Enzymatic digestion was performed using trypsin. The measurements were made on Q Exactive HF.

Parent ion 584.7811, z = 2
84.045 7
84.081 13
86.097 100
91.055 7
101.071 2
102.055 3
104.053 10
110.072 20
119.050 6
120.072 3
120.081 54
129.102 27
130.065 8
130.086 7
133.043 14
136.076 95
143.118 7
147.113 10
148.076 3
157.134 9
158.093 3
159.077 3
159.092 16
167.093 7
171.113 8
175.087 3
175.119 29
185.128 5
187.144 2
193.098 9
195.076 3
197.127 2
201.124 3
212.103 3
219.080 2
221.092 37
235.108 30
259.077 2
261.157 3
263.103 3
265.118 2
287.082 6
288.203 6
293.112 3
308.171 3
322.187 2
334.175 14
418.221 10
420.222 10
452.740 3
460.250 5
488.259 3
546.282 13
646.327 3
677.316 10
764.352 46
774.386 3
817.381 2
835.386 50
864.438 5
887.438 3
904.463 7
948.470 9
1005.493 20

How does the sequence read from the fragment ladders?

Precursor record: m/z 584.7811 | charge 2+ | neutral mass 1167.548 Da.

y ions read from the C-terminal end; the starting point is water plus a proton (19.018):
y1 175.119: +156.101 = R
y3 418.221: +243.102 = possibly D + K, or D + Q, or E + N, or G + W
y4 546.282: +128.061 = Q
y5 677.316: +131.034 = M
y6 764.352: +87.036 = S
y7 835.386: +71.034 = A
y8 948.470: +113.084 = L/I
y9 1005.493: +57.023 = G
Difference between MH+ and the last y ion: 163.06 = Y

b series, reading in from the N-terminus, initial value a proton (1.007):
b2 221.092: +220.085 = possibly G + Y
b3 334.175: +113.083 = L/I

Partial sequence: YGLASMQ<243.102>R. Mass does not tell L from I, so L stands for either.

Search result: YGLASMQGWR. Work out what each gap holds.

Gap 243.102 -> GW (243.101)
Whole peptide: calculated 1167.550 Da, measured 1167.548.

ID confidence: firm
Fragment ions:
- 175.119: y1
- 418.221: y3
- 546.282: y4
- 677.316: y5
- 764.352: y6
- 835.386: y7
- 948.470: y8
- 1005.493: y9
- 221.092: b2
- 334.175: b3
- 158.093: y1-NH3
- 817.381: y7-H2O
- 193.098: a2
- 143.118: int. GL-CO
- 157.134: int. LA-CO
- 159.077: int. AS
- 171.113: int. GL
- 185.128: int. LA
- 219.080: int. SM
- 84.045: immonium Q-NH3
- 86.097: immonium L/I
- 101.071: immonium Q
- 104.053: immonium M
- 136.076: immonium Y
- 159.092: immonium W